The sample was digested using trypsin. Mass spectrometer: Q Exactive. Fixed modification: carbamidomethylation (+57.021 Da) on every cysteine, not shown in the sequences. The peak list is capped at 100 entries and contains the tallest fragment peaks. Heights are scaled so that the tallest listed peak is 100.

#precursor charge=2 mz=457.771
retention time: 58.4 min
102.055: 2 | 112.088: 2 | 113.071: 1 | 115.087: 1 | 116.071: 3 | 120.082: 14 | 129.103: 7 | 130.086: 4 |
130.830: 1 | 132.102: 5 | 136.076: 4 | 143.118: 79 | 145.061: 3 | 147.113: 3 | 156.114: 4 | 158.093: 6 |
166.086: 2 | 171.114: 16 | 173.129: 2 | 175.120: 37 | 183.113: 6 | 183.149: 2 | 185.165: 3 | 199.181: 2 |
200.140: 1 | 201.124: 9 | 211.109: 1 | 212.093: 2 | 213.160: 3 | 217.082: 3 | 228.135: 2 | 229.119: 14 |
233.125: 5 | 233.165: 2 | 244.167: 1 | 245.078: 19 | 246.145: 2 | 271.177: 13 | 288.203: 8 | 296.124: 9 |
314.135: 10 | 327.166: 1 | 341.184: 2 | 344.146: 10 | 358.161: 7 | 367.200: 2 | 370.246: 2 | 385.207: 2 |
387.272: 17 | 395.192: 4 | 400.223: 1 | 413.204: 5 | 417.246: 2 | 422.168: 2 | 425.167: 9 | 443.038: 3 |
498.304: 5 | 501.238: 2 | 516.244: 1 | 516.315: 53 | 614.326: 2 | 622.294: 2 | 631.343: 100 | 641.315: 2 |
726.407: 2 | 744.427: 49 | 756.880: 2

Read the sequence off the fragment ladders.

The 2+ precursor at m/z 457.771 corresponds to a neutral mass of 913.527 Da.

y series, read from the C-terminus, starting from water plus a proton (19.018):
y1 175.120: +156.102 = R
y2 288.203: +113.083 = L/I
y3 387.272: +99.069 = V
y4 516.315: +129.043 = E
y5 631.343: +115.028 = D
y6 744.427: +113.084 = L/I
How far from the last y ion to MH+? 170.11 = possibly A + V, or G + L/I (order not shown)

From these steps alone: (170.11 Da)LDEVLR. L stands for leucine or isoleucine, which have the same mass.

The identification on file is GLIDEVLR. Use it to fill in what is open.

170.11 Da is GL, whose residues add up to 170.106.
Whole peptide: calculated 913.523 Da, measured 913.527.

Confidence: confident
Ions assigned: 102.06 E immonium, 112.09 R-NH3 immonium, 143.12 a_2, 158.09 y_1-NH3, 171.11 b_2, 175.12 y_1, 185.17 VL-CO internal, 201.12 ID-CO internal, 213.16 VL internal, 217.08 DE-CO internal, 229.12 ID internal, 245.08 DE internal, 271.18 y_2-NH3, 288.20 y_2, 344.15 DEV internal, 358.16 IDE internal, 370.25 y_3-NH3, 387.27 y_3, 498.30 y_4-H2O, 516.32 y_4, 631.34 y_5, 744.43 y_6